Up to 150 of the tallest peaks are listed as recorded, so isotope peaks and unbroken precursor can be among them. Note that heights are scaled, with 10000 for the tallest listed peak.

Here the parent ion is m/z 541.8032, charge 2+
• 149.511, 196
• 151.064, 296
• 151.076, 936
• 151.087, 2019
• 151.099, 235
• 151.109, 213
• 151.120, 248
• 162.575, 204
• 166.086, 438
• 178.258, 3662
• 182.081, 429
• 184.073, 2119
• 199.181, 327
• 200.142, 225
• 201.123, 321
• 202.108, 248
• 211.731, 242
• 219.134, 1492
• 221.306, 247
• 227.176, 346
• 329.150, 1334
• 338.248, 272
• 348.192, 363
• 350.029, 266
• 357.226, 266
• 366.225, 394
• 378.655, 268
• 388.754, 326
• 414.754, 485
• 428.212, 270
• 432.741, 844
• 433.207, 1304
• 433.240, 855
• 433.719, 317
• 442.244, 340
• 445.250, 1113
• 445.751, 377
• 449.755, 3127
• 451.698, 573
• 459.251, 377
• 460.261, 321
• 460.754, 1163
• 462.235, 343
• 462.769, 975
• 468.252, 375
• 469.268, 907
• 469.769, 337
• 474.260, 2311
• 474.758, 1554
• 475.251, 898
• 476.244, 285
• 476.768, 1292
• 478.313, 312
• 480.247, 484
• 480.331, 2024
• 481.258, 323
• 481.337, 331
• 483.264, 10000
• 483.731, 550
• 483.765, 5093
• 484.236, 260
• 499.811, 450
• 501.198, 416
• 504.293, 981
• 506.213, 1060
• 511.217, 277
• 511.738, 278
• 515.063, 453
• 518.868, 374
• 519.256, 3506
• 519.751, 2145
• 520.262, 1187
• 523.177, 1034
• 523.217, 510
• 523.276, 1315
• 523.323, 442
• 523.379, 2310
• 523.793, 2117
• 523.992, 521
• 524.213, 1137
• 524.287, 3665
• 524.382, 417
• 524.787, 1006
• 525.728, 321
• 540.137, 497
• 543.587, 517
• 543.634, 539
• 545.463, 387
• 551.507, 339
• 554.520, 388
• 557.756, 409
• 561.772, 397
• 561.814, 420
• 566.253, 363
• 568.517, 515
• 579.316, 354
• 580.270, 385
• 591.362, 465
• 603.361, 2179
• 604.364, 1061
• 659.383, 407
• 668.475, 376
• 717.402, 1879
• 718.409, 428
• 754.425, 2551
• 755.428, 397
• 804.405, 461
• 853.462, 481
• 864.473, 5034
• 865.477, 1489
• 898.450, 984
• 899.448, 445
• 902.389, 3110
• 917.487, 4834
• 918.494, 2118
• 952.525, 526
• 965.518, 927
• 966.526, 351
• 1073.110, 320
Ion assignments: 201.123 -> y2-18, 219.134 -> y2, 348.192 -> y3-18, 357.226 -> b3, 432.741 -> b7^2, 433.240 -> b7^2 13C, 462.235 -> y4-18, 474.260 -> b8-18^2, 474.758 -> b8-18^2 13C, 480.247 -> y4, 483.264 -> b8^2, 483.765 -> b8^2 13C, 504.293 -> b4, 579.316 -> y5, 603.361 -> b5, 604.364 -> b5 13C, 717.402 -> b6, 718.409 -> b6 13C, 864.473 -> b7, 865.477 -> b7 13C, 965.518 -> b8, 966.526 -> b8 13C
Top candidate: RVTFVNFTV (0.99)
Elemental formula: C51H79N13O13; Calculated monoisotopic mass: 1081.5920 Da; Precursor error: -0.2 ppm; Matched intensity: 32%; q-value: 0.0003; Species: Homo sapiens; Neutral mass: 1081.592 Da
Probably co-isolated: IAVGHIYYF (2+), giving 166.086 -> y1, 329.150 -> y2, 591.362 -> b6, 754.425 -> b7, 898.450 -> y7, 917.487 -> b8

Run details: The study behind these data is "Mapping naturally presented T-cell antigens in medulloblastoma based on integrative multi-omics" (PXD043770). Sample from Homo sapiens. The spectra come from peptides that were not subjected to protease digestion. Spectra from Orbitrap Fusion Lumos, fragmentation method CID.